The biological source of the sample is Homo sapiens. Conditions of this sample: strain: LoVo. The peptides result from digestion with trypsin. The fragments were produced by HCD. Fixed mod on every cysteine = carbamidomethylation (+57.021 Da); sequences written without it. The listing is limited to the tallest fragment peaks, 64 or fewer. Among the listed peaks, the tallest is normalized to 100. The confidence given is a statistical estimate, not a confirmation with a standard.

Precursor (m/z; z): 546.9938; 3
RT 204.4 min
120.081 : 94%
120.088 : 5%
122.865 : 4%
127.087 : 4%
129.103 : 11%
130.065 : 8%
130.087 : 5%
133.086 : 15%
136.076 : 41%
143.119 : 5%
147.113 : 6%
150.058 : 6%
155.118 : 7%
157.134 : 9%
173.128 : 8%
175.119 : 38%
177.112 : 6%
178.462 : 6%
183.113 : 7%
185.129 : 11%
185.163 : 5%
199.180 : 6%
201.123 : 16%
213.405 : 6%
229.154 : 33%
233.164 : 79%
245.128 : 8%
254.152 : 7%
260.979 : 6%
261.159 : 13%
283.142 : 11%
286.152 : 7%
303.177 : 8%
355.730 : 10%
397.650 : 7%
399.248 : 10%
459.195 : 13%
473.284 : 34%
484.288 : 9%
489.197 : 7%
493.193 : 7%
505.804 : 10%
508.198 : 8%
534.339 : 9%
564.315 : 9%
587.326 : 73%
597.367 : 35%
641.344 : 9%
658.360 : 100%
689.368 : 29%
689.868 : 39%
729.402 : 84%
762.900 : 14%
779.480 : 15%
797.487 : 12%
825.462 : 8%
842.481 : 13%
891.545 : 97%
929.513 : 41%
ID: (carb)-ALKQLLSLAANGIQR [0.99]
Formula: C71H127N23O21 | Precursor error: +1.1 ppm | Intensity explained: 46% | From protein: Nucleoporin p58/p45 (NUP58, Q9BVL2) | Order taken from the database: A1-Q4, G12-I13
Fragment ions: 157.134 internal LA-CO | 173.128 internal LS-CO | 175.119 y1 | 183.113 internal LS-H2O | 185.129 internal LA | 201.123 internal LS | 286.152 y2-NH3 | 303.177 y2 | 355.730 b6²⁺ | 399.248 b7²⁺ | 473.284 y4 | 484.288 b4 | 587.326 y5 | 597.367 b5 | 641.344 y6-NH3 | 658.360 y6 | 729.402 y7 | 779.480 b7-H2O | 797.487 b7 | 825.462 y8-NH3 | 842.481 y8 | 929.513 y9